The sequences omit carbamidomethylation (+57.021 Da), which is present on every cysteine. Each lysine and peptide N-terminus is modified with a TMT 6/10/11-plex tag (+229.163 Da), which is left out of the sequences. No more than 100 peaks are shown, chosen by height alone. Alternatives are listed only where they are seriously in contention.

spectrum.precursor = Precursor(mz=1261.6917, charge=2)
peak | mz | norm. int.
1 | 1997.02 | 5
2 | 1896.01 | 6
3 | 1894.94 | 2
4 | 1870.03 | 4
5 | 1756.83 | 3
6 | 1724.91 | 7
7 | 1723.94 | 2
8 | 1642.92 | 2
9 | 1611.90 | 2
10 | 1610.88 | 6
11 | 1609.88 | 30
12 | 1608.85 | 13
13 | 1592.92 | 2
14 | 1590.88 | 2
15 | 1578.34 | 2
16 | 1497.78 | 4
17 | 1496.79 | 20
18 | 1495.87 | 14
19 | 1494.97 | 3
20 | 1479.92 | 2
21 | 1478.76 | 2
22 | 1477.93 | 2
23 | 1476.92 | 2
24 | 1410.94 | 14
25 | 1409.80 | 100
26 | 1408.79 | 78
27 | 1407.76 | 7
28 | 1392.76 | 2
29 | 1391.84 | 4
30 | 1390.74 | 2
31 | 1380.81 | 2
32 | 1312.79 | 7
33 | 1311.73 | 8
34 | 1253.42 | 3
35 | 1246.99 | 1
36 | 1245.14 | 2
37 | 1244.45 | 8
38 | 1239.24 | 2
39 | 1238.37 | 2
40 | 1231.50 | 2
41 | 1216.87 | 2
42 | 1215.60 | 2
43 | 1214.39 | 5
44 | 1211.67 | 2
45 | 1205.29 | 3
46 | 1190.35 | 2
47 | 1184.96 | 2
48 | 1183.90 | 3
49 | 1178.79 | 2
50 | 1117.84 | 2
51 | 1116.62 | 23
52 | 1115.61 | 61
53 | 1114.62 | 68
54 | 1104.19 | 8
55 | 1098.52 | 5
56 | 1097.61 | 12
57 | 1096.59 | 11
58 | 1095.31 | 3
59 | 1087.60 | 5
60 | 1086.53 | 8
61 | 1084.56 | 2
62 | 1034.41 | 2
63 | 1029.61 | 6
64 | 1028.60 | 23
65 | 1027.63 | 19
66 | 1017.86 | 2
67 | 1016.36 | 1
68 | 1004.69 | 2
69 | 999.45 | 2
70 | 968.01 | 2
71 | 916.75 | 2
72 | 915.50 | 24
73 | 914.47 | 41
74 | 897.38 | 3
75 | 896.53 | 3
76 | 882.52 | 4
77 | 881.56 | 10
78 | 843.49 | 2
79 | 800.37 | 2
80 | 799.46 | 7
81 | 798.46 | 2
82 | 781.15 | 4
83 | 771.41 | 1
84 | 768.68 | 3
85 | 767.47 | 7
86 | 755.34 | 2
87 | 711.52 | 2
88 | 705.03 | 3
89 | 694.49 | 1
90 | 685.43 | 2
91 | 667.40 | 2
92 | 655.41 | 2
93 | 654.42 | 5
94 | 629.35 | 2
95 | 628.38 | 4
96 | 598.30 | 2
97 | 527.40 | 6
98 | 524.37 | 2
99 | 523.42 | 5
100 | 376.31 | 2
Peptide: SPITGNDLSPPVSFNLMFK (prob. 99%)
Modified residues: only the fixed ones
Theoretical neutral mass: 2521.3656 Da
Cleavages seen: 15 of 18
Source protein: Glycine--tRNA ligase (GARS1, P41250)
Protein's organism: Homo sapiens
Observed mass: 2521.369 Da
Interpreted peaks: y1+ at 376.31, y2+ at 523.42, y3+ at 654.42, y4+ at 767.47, y5+ at 881.56, y6+ at 1028.60, y9+ at 1311.73, y10+ at 1408.79, y10++ at 705.03, y11+ at 1495.87, y12+ at 1608.85, b3+ at 527.40, b4+ at 628.38, b5+ at 685.43, b6+ at 799.46, b7+ at 914.47, b8+ at 1027.63, b9+ at 1114.62, b10+ at 1211.67, b12+ at 1407.76, y10-NH3+ at 1391.84, y11-NH3+ at 1478.76, b5-H2O+ at 667.40, b7-H2O+ at 896.53, b7-NH3+ at 897.38, b9-H2O+ at 1096.59, b13-H2O+ at 1476.92, a9+ at 1086.53, b9-NH3+ or y7-H2O+ at 1097.61, b4+ M+1 at 629.35, y3+ M+1 at 655.41, b6+ M+1 at 800.37, y5+ M+1 at 882.52, b7+ M+1 at 915.50, y6+ M+1 at 1029.61, y9+ M+1 at 1312.79, y10-NH3+ M+1 at 1392.76, b13-H2O+ M+1 at 1477.93, y11-NH3+ M+1 at 1479.92

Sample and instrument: Sample species: Homo sapiens. Digestion: trypsin. Acquisition details: instrument Orbitrap Fusion Lumos, fragmentation CID. The fragment scans are low resolution (about ±0.5 m/z).